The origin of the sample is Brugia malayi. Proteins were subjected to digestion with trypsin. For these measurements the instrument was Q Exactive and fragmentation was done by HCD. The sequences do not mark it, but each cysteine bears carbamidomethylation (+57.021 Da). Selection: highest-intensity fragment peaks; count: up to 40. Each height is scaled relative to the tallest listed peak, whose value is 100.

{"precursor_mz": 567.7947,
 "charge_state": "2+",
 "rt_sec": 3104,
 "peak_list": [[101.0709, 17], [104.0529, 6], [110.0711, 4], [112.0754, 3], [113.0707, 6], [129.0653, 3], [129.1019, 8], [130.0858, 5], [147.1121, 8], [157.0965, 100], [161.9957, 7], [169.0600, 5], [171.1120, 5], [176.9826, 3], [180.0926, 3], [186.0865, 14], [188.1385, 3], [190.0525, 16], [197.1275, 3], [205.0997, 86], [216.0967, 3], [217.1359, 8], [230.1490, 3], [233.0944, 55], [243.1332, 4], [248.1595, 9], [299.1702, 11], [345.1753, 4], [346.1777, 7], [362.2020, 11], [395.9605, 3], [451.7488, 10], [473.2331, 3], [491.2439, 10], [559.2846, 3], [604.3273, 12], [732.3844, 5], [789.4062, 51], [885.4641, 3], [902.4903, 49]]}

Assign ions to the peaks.
101.0709 is imm. Q; 104.0529 is imm. M; 129.1019 is y1-H2O; 130.0858 is y1-NH3; 147.1121 is y1; 171.1120 is IG internal; 186.0865 is GQ internal; 205.0997 is a2; 216.0967 is NT internal; 230.1490 is y2-H2O; 233.0944 is b2; 243.1332 is LE internal; 248.1595 is y2; 299.1702 is IGQ internal; 345.1753 is y3-NH3; 346.1777 is b3; 362.2020 is y3; 451.7488 is y8++; 473.2331 is y4-H2O; 491.2439 is y4; 559.2846 is parent-NH3++; 604.3273 is y5; 732.3844 is y6; 789.4062 is y7; 885.4641 is y8-NH3; 902.4903 is y8

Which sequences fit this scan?
  TMIGQLENTK (firm)

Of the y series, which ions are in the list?
y1, y2, y3, y4, y5, y6, y7 and y8.

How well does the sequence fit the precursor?
The calculated m/z comes out at 567.7948, for an error of -0.2 ppm.

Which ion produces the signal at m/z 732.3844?
The ion observed at m/z 732.3844 is y6. It represents the last 6 residues (QLENTK), charge 1+.

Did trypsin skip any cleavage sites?
No missed cleavages.